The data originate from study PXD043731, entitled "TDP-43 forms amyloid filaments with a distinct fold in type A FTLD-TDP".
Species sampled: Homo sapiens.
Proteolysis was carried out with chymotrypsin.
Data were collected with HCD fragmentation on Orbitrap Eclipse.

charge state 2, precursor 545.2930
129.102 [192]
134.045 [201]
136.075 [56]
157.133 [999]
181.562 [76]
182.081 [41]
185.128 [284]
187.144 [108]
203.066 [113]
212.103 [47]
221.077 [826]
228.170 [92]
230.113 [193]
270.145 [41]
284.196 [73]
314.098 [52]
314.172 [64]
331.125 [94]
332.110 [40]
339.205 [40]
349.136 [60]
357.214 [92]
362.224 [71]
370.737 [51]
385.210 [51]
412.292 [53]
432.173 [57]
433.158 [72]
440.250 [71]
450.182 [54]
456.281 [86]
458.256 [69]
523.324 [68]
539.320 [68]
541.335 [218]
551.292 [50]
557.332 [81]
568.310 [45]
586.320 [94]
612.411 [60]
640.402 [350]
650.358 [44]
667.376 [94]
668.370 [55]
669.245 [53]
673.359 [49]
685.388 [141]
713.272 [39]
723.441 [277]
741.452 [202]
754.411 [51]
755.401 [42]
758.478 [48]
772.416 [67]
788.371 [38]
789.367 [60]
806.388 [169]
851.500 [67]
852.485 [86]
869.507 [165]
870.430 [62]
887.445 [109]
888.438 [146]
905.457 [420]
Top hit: AIVKEVTQSD
Confidence: 99%
Monoisotopic mass: 1088.5714 Da
Mass error: +0.1 ppm
Backbone bonds with an ion: 8 of 9
Protein match: Neurofilament medium polypeptide (NEFM, P07197)
Protein positions: 907-916
Neutral mass: 1088.571 Da
Specificity: one end was not made by the enzyme
Assignments: 134.045 is y1 | 221.077 is y2 | 349.136 is y3 | 450.182 is y4 | 806.388 is y7 | 905.457 is y8 | 185.128 is b2 | 284.196 is b3 | 412.292 is b4 | 541.335 is b5 | 640.402 is b6 | 741.452 is b7 | 869.507 is b8 | 203.066 is y2-H2O | 331.125 is y3-H2O | 332.110 is y3-NH3 | 432.173 is y4-H2O | 433.158 is y4-NH3 | 788.371 is y7-H2O | 789.367 is y7-NH3 | 887.445 is y8-H2O | 888.438 is y8-NH3 | 523.324 is b5-H2O | 723.441 is b7-H2O | 362.224 is b7-H2O(2+) | 851.500 is b8-H2O | 852.485 is b8-NH3 | 157.133 is a2 | 612.411 is a6 | 212.103 is int(TQ-H2O) | 228.170 is int(VK) | 230.113 is int(TQ) | 339.205 is int(VKE-H2O) | 357.214 is int(VKE) | 456.281 is int(VKEV)